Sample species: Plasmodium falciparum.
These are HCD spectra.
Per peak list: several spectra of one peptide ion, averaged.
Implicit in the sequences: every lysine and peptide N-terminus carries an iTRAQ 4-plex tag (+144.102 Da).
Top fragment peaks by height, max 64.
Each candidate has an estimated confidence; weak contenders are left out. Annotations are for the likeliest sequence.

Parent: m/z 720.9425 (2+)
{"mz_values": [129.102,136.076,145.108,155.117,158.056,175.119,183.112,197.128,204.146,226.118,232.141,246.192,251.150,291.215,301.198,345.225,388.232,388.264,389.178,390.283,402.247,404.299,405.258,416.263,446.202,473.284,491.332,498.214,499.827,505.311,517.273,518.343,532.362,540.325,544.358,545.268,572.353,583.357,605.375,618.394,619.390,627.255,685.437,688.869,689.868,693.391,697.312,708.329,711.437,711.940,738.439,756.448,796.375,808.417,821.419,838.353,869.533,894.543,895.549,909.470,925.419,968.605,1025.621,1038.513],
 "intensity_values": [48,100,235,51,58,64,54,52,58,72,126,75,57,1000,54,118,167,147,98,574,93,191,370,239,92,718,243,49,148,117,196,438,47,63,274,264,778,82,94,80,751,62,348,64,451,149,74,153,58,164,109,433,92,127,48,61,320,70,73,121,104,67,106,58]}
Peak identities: 291.215 = y(1), 405.258 = y(2), 518.343 = y(3), 619.390 = y(4), 756.448 = y(5), 869.533 = y(6), 968.605 = y(7), 1025.621 = y(8), 605.375 = y(10)^2, 232.141 = b(1), 345.225 = b(2), 416.263 = b(3), 473.284 = b(4), 572.353 = b(5), 685.437 = b(6), 388.232 = y(2)-NH3, 738.439 = y(5)-H2O, 540.325 = y(9)-NH3^2, 204.146 = a(1), 388.264 = a(3), 544.358 = a(5), 711.940 = prec-H2O^2, 251.150 = int. LH, 145.108 = cleaved tag
Match: SLAGVLHTLNK
Certainty: confident
Molecular formula: C59[13C]6H113N17[15N]2O17 | Theoretical neutral mass: 1439.8704 Da | Intensity explained: 61% | Bond coverage: 10 of 10 | Order not fixed by the main ion series: none